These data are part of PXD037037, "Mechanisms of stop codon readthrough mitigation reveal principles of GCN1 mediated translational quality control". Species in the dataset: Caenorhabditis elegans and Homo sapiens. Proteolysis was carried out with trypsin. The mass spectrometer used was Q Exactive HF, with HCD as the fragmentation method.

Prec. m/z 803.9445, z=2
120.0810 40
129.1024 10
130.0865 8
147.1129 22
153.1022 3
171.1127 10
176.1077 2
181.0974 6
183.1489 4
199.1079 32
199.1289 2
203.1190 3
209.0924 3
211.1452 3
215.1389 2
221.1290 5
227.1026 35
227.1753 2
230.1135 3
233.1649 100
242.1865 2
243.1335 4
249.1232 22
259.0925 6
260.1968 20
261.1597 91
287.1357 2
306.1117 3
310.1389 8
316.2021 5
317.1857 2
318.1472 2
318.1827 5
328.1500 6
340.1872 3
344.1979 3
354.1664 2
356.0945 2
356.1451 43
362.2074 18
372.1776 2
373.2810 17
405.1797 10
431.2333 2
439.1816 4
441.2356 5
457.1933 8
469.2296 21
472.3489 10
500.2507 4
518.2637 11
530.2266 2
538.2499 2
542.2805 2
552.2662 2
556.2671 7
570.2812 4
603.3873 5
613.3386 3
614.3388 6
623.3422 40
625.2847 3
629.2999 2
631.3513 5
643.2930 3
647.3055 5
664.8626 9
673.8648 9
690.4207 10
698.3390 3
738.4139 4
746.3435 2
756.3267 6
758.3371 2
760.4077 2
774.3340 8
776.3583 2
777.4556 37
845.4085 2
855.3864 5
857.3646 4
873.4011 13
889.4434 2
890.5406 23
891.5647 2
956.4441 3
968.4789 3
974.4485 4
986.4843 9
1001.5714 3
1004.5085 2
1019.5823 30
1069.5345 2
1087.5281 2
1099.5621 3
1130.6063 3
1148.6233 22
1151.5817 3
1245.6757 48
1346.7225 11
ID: IFTPEEISSMVLLK
Est. probability: 99%
Lower-ranked matches: none
Modified residues: none
Elemental formula: C74H123N15O22S
Mass error: +3.5 ppm
Explained intensity: 82%
Species: Caenorhabditis elegans
Observed mass: 1605.874 Da
Fragment matches:
ion	m/z
a2	233.1649
b2	261.1597
y11	1245.6757
int. PEE	356.1451
imm. F	120.0810
y11²⁺	623.3422
y7	777.4556
int. PE	227.1026
int. TP	199.1079
y9	1019.5823
y8	890.5406
y10	1148.6233
int. FT	249.1232
y1	147.1129
int. PEEI	469.2296
y2	260.1968
b3	362.2074
y3	373.2810
y12	1346.7225
y4	472.3489
y1-H2O	129.1024
int. TP-CO	171.1127
int. SSMV	405.1797
y6	690.4207
y12-H2O²⁺	664.8626
b9-H2O	986.4843
y12²⁺	673.8648
int. TPEE	457.1933
int. TPE-H2O	310.1389
y1-NH3	130.0865
int. TP-H2O	181.0974
int. TPE	328.1500
y11-H2O²⁺	614.3388
int. EE	259.0925
y5	603.3873
int. FT-CO	221.1290
int. EI	243.1335
b3-H2O	344.1979
y10-H2O	1130.6063
y9-H2O	1001.5714
int. PE-H2O	209.0924
int. SSM	306.1117
int. PEEISS	643.2930
int. SMVL	431.2333
y2-H2O	242.1865
int. EI-CO	215.1389
int. LL	227.1753
int. SMV	318.1472
int. EEI	372.1776
int. EEI-H2O	354.1664